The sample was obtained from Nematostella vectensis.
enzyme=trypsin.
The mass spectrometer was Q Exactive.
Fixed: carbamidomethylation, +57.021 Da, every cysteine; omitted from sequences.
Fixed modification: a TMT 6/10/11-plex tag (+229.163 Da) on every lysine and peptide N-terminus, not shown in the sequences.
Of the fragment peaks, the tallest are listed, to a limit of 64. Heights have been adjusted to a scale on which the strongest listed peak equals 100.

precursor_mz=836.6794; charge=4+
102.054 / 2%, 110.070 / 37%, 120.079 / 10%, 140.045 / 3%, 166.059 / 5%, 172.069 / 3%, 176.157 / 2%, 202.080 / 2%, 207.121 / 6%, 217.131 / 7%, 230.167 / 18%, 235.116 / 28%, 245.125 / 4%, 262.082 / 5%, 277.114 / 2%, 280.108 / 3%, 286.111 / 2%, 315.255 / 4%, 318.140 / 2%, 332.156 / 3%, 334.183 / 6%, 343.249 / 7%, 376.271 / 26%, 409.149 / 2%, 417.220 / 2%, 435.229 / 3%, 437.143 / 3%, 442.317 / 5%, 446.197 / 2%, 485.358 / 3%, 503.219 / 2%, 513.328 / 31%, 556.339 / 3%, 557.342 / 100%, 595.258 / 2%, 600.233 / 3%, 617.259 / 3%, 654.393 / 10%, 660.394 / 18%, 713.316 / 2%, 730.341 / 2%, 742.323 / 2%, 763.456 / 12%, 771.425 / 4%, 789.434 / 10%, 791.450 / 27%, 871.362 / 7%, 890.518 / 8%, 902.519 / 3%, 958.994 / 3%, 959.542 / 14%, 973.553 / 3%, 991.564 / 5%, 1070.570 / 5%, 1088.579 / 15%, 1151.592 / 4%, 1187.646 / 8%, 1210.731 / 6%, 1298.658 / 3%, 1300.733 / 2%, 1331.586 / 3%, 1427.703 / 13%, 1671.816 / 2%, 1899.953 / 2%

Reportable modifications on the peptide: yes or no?
Modifications to report: none.

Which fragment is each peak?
{"y1 +K": 376.271, "y2 +H": 513.328, "y3 +F": 660.394, "y4 +E": 789.434, "y5 +L": 902.519, "y6 +G": 959.542, "y7 +E": 1088.579, "y8 +V": 1187.646, "y9 +L": 1300.733, "y15++": 958.994, "b1 +L": 343.249, "b2 +V": 442.317, "b3 +D": 557.342, "b4 +P": 654.393, "b5 +H": 791.450, "b6 +V": 890.518, "b7 +T": 991.564, "b8 +C": 1151.592, "b9 +F": 1298.658, "b10 +E": 1427.703, "b12 +PF": 1671.816, "y4-H2O": 771.425, "y7-H2O": 1070.570, "y15-NH3": 1899.953, "b7-H2O": 973.553, "a1": 315.255, "a5": 763.456, "internal NG": 172.069, "internal SN": 202.080, "internal PH-CO": 207.121, "internal PF-CO": 217.131, "internal PH": 235.116, "internal PF": 245.125, "internal TC": 262.082, "internal FE": 277.114, "internal NGN": 286.111, "internal PFS": 332.156, "internal PHV": 334.183, "internal TCF": 409.149, "internal PHVT": 435.229, "internal CFE": 437.143, "internal PFSN": 446.197, "internal PFSNG": 503.219, "internal PHVTC": 595.258, "internal PFSNGN": 617.259, "internal PHVTCF": 742.323, "imm E": 102.054, "imm H": 110.070, "imm F": 120.079, "intact tag": 230.167}

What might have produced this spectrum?
LVDPHVTCFEPFSNGNLVEGLEFHK (prob. 99%)

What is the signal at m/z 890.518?
m/z 890.518 corresponds to b6, i.e. the first 6 residues (LVDPHV), charge 1+.